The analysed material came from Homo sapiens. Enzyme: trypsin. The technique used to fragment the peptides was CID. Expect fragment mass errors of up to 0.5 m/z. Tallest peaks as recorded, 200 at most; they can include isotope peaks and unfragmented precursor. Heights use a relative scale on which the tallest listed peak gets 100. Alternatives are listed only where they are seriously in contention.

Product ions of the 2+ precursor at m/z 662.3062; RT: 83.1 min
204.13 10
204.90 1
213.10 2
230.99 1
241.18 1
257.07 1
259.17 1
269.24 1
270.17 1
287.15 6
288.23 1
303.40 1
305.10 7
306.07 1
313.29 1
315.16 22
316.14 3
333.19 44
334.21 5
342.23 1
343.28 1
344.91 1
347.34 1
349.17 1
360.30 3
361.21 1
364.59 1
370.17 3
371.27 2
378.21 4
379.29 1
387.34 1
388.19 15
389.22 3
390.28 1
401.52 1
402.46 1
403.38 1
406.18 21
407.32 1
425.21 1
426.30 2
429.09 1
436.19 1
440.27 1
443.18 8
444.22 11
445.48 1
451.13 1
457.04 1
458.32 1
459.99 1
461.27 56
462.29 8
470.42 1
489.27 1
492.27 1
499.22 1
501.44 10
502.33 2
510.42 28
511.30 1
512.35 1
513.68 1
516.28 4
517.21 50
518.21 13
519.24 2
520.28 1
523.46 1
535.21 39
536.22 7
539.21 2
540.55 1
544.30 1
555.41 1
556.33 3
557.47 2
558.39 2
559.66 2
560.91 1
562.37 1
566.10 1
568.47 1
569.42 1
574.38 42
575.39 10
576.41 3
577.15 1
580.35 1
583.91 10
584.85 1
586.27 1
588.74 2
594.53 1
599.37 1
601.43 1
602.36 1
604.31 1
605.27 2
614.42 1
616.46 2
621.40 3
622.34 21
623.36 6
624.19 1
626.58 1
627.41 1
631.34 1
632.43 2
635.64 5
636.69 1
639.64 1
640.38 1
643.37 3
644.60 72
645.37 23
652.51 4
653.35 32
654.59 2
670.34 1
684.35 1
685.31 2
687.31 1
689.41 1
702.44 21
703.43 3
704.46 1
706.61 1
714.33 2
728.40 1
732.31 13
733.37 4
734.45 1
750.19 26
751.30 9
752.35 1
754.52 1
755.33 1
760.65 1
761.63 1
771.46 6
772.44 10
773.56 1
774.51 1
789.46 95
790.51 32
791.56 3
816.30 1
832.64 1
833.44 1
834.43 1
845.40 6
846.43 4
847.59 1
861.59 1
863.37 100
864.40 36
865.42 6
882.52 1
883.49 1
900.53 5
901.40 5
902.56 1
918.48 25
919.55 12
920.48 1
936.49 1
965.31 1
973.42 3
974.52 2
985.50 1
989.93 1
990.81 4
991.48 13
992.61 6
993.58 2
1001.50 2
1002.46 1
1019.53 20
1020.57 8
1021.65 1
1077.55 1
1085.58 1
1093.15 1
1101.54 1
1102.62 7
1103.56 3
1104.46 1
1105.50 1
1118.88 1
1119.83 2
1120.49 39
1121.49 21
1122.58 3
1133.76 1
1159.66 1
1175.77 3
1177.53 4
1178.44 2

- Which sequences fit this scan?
  (+27.99)-EFTESQLQEGK (0.90)

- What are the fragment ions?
  y2+ 204.13; b2-H2O+ 287.15; b2+ 305.10; y3-H2O+ 315.16; y3+ 333.19; a3+ 378.21; b3-H2O+ 388.19; b3-H2O+ isotope 389.22; b3+ 406.18; b3+ isotope 407.32; y4-H2O+ 443.18; y4-NH3+ 444.22; y4+ 461.27; y4+ isotope 462.29; y9-H2O++ 501.44; y9++ 510.42; b4-H2O+ 517.21; b4-H2O+ isotope 518.21; b4+ 535.21; b4+ isotope 536.22; y5-H2O+ 556.33; y5+ 574.38; y5+ isotope 575.39; y10++ 583.91; b5+ 622.34; b5+ isotope 623.36; prec-H2O++ 653.35; y6+ 702.44; y6+ isotope 703.43; b6-H2O+ 732.31; b6+ 750.19; b6+ isotope 751.30; y7-H2O+ 771.46; y7-NH3+ 772.44; y7-NH3+ isotope 773.56; y7+ 789.46; y7+ isotope 790.51; b7-H2O+ 845.40; b7+ 863.37; b7+ isotope 864.40; y8-H2O+ 900.53; y8-NH3+ 901.40; y8-NH3+ isotope 902.56; y8+ 918.48; y8+ isotope 919.55; b8-H2O+ 973.42; b8-H2O+ isotope 974.52; b8+ 991.48; b8+ isotope 992.61; y9-H2O+ 1001.50; y9-H2O+ isotope 1002.46; y9+ 1019.53; y9+ isotope 1020.57; b9-H2O+ 1102.62; b9+ 1120.49; b9+ isotope 1121.49; b10+ 1177.53; b10+ isotope 1178.44

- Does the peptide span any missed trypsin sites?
  No.